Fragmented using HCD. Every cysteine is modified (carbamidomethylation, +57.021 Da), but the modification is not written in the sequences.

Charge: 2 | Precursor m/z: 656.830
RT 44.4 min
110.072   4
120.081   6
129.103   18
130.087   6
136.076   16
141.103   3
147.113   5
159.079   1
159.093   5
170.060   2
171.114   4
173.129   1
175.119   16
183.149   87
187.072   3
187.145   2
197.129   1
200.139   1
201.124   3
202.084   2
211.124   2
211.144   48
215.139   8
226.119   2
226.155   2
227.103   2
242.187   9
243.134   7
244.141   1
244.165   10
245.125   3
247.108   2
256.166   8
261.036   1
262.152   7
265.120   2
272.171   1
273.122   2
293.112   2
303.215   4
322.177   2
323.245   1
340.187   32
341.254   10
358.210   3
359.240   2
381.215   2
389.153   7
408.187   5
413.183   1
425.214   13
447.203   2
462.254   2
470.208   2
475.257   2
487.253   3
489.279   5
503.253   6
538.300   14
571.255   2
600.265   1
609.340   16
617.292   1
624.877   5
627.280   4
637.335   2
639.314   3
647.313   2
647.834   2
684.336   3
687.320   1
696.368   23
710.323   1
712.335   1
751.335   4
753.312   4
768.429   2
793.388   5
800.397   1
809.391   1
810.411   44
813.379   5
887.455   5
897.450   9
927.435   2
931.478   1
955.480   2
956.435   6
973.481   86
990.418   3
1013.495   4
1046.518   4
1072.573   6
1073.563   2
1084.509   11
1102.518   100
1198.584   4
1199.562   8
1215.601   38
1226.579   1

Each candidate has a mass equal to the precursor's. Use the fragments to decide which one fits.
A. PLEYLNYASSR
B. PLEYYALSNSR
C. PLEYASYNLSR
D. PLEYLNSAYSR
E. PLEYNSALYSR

E, PLEYNSALYSR.

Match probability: 0.99
Labelled peaks: 136.08 (Imm-Y); 175.12 (y1); 183.15 (a2); 202.08 (internal NS); 211.14 (b2); 215.14 (internal LE-CO); 243.13 (internal LE); 244.14 (y2-H2O); 245.13 (y2-NH3); 262.15 (y2); 265.12 (internal EY-CO); 273.12 (internal NSA); 293.11 (internal EY); 322.18 (b3-H2O); 340.19 (b3); 408.19 (y3-NH3); 425.21 (y3); 475.26 (a4); 503.25 (b4); 538.30 (y4); 600.27 (b5-NH3); 609.34 (y5); 617.29 (b5); 696.37 (y6); 793.39 (y7-NH3); 810.41 (y7); 973.48 (y8); 1084.51 (y9-H2O); 1102.52 (y9); 1198.58 (y10-NH3); 1215.60 (y10)